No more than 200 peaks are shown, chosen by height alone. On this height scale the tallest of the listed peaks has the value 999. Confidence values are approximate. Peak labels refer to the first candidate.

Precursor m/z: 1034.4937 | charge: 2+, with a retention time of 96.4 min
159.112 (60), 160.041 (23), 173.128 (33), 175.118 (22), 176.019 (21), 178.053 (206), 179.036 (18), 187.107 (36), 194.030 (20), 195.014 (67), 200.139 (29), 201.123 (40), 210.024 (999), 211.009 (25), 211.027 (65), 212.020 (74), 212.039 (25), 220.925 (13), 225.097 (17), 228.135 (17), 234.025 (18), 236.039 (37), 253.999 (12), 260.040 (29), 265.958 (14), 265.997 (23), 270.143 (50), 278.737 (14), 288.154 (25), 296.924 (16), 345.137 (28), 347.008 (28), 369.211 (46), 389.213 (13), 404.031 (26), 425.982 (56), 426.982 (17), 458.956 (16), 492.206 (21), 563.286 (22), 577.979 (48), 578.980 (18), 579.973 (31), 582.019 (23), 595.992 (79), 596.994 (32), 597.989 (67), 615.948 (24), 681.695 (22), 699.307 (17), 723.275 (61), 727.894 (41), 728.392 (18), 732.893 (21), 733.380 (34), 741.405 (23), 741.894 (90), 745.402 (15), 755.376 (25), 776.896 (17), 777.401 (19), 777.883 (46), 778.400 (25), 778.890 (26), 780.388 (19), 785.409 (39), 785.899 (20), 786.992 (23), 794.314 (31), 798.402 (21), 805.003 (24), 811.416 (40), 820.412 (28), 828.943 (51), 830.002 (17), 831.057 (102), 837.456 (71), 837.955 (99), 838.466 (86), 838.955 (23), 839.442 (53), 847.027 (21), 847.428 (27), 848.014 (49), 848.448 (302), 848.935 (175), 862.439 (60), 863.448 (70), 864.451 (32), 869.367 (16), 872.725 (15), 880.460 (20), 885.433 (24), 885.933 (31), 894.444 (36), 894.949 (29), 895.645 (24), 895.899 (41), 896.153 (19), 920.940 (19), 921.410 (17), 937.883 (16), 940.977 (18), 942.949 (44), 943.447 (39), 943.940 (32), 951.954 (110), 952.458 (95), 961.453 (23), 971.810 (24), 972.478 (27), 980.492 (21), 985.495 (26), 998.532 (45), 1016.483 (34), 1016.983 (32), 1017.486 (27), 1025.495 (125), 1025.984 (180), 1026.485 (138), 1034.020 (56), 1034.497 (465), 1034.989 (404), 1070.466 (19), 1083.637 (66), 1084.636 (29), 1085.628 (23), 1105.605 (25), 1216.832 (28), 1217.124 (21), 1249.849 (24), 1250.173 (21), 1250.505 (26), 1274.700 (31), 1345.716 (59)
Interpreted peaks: y6 723.28; y7 794.31; y9 1070.47; y14++ 820.41; y16++ 920.94; b2 228.14; b9 998.53; b11 1274.70; b12 1345.72; b13++ 741.89; b14++ 785.41; b16++ 894.44; b17++ 951.95; y17-H2O++ 961.45; b13-H2O++ 732.89; b13-NH3++ 733.38; b14-NH3++ 776.90; b16-H2O++ 885.43; b16-NH3++ 885.93; b17-H2O++ 942.95; a2 200.14; parent-H2O++ 1025.50; parent-NH3++ 1025.98; parent++ 1034.50; b14-NH3++ iso1 777.40; b16++ iso1 894.95; b17-H2O++ iso1 943.45; b17++ iso1 952.46; parent-NH3++ iso1 1026.49; parent++ iso1 1034.99
Peptide call: QVSNIGRKDYLAHSSMDF (0.90)
Modifications: none | Chemical formula: C89H138N26O29S | Monoisotopic mass: 2066.9844 Da | Mass error: -5.6 ppm | Matched intensity: 32% | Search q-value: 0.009 | Neutral mass: 2066.973 Da | Residues whose order the peaks leave open: Q1-V2, S3-N4, I5-D9, Y10-L11, S15-M16

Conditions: The study covers Homo sapiens and Mus musculus. Digest: trypsin. MS used: Q Exactive.